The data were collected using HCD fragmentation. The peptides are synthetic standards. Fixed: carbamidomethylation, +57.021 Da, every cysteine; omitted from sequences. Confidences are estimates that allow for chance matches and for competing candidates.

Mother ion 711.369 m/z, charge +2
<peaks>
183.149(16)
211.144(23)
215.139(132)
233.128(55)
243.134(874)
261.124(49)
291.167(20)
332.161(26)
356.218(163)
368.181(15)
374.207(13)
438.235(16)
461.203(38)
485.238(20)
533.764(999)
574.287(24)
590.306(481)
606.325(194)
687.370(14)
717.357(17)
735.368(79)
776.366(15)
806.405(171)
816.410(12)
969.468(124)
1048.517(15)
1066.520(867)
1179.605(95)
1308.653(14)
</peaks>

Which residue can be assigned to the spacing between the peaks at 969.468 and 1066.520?
That is a gap of 97.052, so it matches proline (P) (residue mass 97.053).

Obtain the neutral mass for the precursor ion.
With 1.00728 as the proton mass, (m/z − 1.00728) × 2 = 1420.723 Da.

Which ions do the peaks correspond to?
291.167 y3+ +GSK; 438.235 y4+ +F; 606.325 y6+ +PA; 735.368 y7+ +E; 806.405 y8+ +A; 969.468 y9+ +Y; 485.238 y9++; 1066.520 y10+ +P; 533.764 y10++; 1179.605 y11+ +L; 590.306 y11++; 1308.653 y12+ +E; 243.134 b2+ +IE; 356.218 b3+ +L; 687.370 b6+ +PYA; 816.410 b7+ +E; 717.357 y7-H2O+; 1048.517 y10-H2O+; 215.139 a2+; 183.149 int LP-CO; 211.144 int LP; 233.128 int PY-CO; 261.124 int PY; 332.161 int PYA; 374.207 int LPY; 461.203 int PYAE

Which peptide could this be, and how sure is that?
* IELPYAEPAFGSK, probability 0.99

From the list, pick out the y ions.
y3, y4, y6, y7, y8, y9, y10, y11 and y12.